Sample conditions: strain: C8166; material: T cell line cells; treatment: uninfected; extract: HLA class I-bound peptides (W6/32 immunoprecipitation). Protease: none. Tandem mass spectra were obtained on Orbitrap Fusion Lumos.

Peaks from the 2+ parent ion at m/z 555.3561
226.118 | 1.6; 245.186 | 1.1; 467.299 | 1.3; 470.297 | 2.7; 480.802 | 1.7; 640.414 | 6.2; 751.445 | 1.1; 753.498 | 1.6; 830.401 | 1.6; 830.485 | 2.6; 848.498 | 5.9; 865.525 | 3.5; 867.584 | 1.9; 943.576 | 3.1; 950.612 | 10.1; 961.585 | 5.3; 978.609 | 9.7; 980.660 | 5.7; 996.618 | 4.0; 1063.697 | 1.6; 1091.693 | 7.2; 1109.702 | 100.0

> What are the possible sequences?
- ELRLKPQLL, very strong

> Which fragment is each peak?
mz,ion
245.186,y2
467.299,LKPQ internal
470.297,y4
480.802,b8-H2O 2+
640.414,b5
848.498,b7-NH3
865.525,b7
867.584,y7
950.612,a8
961.585,b8-NH3
978.609,b8
980.660,y8
1109.702,prec